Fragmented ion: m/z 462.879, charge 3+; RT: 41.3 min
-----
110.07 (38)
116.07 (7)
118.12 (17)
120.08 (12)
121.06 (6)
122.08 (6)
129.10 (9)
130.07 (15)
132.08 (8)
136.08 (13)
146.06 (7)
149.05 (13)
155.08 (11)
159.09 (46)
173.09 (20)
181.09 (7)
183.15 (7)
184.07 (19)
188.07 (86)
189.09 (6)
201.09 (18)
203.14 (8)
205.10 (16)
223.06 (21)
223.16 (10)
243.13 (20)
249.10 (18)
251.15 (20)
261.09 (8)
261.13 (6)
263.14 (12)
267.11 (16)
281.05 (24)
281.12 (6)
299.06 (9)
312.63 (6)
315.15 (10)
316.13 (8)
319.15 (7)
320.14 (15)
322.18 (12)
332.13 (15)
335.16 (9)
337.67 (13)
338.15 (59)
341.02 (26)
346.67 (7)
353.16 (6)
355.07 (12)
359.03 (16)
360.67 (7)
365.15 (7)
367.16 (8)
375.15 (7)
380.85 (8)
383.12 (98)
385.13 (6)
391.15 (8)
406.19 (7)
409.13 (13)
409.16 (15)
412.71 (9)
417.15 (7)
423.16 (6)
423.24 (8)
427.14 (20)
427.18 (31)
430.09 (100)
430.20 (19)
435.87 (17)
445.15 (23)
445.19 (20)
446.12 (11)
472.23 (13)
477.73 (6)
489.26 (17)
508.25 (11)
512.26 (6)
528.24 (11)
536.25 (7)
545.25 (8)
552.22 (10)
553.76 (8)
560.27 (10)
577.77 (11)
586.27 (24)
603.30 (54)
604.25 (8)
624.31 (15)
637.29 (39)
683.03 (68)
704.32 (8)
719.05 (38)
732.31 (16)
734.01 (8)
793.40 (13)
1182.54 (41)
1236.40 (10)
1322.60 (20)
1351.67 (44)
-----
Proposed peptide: AEHLGEM(+15.99)NRQW
Estimated confidence: secure
Modifications: oxidation on M7 | Calculated monoisotopic mass: 1385.6146 Da | Explained intensity: 25% | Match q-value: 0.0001 | Source protein: Nesprin-2 (SYNE2, Q8WXH0) | Location: 5141-5151 | Order not fixed by the main ion series: A1-E2, L4-G5, R9-Q10
Assigned peaks:
* 205.10 = y1+
* 489.26 = y3+
* 603.30 = y4+
* 201.09 = b2+
* 338.15 = b3+
* 508.25 = b5+
* 637.29 = b6+
* 319.15 = b6++
* 1182.54 = b10+
* 315.15 = y2-H2O+
* 316.13 = y2-NH3+
* 472.23 = y3-NH3+
* 586.27 = y4-NH3+
* 367.16 = y5-NH3++
* 320.14 = b3-H2O+
* 173.09 = a2+
* 110.07 = H immonium
* 159.09 = W immonium

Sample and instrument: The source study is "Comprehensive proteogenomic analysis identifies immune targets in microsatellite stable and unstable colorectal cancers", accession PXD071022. The specimen is from Homo sapiens. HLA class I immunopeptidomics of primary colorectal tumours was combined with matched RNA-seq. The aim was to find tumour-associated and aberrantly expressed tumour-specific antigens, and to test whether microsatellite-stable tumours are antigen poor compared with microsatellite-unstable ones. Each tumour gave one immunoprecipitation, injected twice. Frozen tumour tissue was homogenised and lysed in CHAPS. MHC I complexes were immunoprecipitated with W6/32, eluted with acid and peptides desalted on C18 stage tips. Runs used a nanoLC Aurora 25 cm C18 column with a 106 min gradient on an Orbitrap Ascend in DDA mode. Recorded for this sample: material: primary tumor tissue (sigmoid colon); clinical group: colon adenocarcinoma; extract: HLA class I peptides (W6/32 immunoprecipitation). No protease step here; the peptides were measured undigested. The mass spectrometer was Orbitrap Ascend.